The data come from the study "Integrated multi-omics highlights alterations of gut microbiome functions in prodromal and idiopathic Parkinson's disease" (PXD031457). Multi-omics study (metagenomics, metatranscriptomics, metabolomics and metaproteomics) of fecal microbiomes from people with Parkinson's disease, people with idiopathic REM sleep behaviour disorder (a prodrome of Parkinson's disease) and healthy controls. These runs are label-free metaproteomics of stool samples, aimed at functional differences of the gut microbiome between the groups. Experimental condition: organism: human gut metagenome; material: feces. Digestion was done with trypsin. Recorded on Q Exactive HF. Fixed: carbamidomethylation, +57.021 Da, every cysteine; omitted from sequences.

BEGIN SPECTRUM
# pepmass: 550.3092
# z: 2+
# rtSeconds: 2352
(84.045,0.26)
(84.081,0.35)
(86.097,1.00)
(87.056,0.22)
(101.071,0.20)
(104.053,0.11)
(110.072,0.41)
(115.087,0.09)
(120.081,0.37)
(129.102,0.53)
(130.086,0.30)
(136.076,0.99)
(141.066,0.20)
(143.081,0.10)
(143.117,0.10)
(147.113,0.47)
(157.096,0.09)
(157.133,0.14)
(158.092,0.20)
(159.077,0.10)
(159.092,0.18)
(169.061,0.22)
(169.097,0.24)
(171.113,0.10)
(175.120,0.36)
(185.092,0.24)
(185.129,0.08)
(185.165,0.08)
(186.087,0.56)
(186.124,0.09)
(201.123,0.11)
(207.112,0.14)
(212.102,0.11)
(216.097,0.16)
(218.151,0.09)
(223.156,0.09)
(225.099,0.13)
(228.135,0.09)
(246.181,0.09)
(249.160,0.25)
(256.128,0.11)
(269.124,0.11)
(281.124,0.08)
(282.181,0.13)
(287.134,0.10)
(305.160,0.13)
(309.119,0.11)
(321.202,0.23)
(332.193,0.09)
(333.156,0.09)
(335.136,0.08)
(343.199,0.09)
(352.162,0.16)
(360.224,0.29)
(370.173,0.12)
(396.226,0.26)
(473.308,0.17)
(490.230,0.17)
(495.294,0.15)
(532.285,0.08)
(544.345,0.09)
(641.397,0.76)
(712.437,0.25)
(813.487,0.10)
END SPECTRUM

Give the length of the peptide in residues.
Number of residues: 11.

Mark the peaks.
imm(K-NH3) = 84.081, imm(L/I) = 86.097, imm(N) = 87.056, y1-H2O = 129.102, y1-NH3 = 130.086, y1 = 147.113, a2 = 158.092, b2-NH3 = 169.061, b2 = 186.087, y2 = 246.181, b3-H2O = 269.124, PAI internal = 282.181, b3 = 287.134, y6++ = 321.202, y3-NH3 = 343.199, y3 = 360.224, b4-H2O = 370.173, PAIN internal = 396.226, y4 = 473.308, PAINV internal = 495.294, y5 = 544.345, y6 = 641.397, y7 = 712.437, y8 = 813.487

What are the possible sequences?
#1 ANTTAPAINVK - 0.99

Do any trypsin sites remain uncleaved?
Zero.

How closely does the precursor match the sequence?
The calculated m/z equals 550.3089; accordingly, the error equals +0.5 ppm.

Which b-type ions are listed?
b2 and b3.

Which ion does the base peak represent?
Peak m/z 86.097 -> imm(L/I): the immonium ion of leucine or isoleucine.